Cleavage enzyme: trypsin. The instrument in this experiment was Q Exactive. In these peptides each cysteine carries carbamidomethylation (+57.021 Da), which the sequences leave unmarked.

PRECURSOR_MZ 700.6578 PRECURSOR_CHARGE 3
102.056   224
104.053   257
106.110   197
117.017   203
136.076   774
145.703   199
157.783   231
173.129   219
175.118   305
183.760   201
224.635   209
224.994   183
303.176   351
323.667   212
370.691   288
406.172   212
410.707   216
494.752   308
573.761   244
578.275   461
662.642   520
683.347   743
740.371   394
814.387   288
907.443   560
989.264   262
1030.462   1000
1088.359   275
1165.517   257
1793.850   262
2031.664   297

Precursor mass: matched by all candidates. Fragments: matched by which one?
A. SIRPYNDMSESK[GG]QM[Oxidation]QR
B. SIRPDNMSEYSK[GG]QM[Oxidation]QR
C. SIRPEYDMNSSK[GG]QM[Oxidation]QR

B.

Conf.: confident
Fragment annotation:
| m/z | ion |
|---|---|
| 1030.462 | b9 |
| 136.076 | immonium Y |
| 683.347 | b6 |
| 907.443 | y6 |
| 578.275 | y4 |
| 303.176 | y2 |
| 175.118 | y1 |
| 814.387 | b7 |
| 104.053 | immonium M |
| 102.056 | immonium E |
| 173.129 | a2 |
| 410.707 | y5^2+ |